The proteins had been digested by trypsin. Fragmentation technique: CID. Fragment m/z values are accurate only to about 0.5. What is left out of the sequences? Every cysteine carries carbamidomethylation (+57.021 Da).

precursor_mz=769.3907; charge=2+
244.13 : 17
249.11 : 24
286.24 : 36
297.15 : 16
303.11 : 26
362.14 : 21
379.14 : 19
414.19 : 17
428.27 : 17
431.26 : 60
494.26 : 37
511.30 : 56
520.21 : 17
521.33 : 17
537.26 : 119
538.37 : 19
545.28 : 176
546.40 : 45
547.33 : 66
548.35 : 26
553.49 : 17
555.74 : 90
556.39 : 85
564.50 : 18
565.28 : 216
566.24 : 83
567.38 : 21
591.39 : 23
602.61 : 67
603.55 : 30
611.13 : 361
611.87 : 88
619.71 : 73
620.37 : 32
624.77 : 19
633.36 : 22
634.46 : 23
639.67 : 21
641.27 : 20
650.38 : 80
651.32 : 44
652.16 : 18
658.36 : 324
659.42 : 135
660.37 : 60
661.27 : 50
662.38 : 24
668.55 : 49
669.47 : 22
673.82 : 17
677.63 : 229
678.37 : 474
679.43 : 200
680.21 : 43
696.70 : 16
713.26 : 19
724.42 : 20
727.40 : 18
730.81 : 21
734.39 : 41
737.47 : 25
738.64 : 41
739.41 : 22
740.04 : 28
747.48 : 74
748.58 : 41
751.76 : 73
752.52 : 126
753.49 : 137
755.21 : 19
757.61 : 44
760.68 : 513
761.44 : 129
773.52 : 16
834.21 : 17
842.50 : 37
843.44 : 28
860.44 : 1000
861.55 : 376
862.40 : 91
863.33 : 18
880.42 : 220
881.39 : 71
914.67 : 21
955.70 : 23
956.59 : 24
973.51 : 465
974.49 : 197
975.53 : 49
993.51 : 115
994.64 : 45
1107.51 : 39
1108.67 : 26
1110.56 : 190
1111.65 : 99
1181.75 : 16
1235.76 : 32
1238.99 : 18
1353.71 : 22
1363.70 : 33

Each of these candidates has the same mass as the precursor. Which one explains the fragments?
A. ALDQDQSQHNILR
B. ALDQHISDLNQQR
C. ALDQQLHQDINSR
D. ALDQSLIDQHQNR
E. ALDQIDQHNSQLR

It's B: ALDQHISDLNQQR. Series b and y, matched ions: 9 for A, 21 for B, 10 for C, 8 for D and 8 for E.

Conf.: 99%
Annotated peaks: y2-NH3 at 286.24 | y2 at 303.11 | b4 at 428.27 | y3 at 431.26 | a5 at 537.26 | y4 at 545.28 | y4 iso1 at 546.40 | b5-H2O at 547.33 | y9(2+) at 555.74 | b5 at 565.28 | b5 iso1 at 566.24 | y5-NH3 at 641.27 | a6 at 650.38 | y5 at 658.36 | y5 iso1 at 659.42 | y11(2+) at 677.63 | b6 at 678.37 | b6 iso1 at 679.43 | b7-H2O at 747.48 | b7-H2O iso1 at 748.58 | prec-H2O(2+) at 760.68 | y7-H2O at 842.50 | y7 at 860.44 | y7 iso1 at 861.55 | b8 at 880.42 | b8 iso1 at 881.39 | y8 at 973.51 | y8 iso1 at 974.49 | b9 at 993.51 | b9 iso1 at 994.64 | b10 at 1107.51 | b10 iso1 at 1108.67 | y9 at 1110.56 | y9 iso1 at 1111.65 | b11 at 1235.76 | y11 at 1353.71 | b12 at 1363.70